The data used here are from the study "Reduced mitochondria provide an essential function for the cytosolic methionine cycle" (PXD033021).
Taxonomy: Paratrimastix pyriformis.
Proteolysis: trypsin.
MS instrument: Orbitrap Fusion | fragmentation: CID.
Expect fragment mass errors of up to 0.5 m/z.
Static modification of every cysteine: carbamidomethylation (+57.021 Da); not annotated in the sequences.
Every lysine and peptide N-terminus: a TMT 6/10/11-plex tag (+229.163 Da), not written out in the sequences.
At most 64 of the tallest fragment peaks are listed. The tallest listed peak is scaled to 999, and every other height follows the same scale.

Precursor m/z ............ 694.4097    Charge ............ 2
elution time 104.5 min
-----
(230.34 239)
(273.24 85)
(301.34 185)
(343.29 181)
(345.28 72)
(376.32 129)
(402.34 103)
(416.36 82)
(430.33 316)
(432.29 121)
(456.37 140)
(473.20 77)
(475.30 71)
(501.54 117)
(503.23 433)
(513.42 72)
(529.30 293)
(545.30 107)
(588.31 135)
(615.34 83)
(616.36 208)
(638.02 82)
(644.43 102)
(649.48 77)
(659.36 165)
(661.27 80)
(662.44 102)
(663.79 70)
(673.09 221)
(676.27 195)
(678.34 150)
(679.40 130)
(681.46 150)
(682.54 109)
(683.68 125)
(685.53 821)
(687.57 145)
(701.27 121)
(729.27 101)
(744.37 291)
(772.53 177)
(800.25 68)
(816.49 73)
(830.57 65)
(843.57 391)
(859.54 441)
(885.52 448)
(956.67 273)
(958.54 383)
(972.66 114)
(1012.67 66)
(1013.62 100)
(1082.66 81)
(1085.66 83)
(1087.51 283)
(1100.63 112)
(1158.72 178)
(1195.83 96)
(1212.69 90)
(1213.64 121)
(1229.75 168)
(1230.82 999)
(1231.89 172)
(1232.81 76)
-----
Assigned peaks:
  432.29 y4
  545.30 y5
  644.43 y6
  772.53 y7
  859.54 y8
  958.54 y9
  1087.51 y10
  301.34 b1
  430.33 b2
  529.30 b3
  616.36 b4
  744.37 b5
  843.57 b6
  956.67 b7
  1013.62 b8
  1100.63 b9
  1213.64 b10
  1082.66 b9-18
  1195.83 b10-18
  402.34 a2
  501.54 a3
  588.31 a4
  273.24 a1 or y5^2+
  685.53 precursor-18^2+
Suggested sequence: AEVSQVLGSLR
Conf.: confident, 99%
Mods: only the fixed ones; Formula: C57[13C]4H107N16[15N]O19; Precursor error: +1.1 ppm; Matched intensity: 46%; Cleavages seen: 10 of 10; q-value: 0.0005; From protein: Uncharacterized protein (PAPYR_5601, A0ABQ8UK89); Position in protein: 349-359; Organism: Paratrimastix pyriformis; Stretches of unproven order: none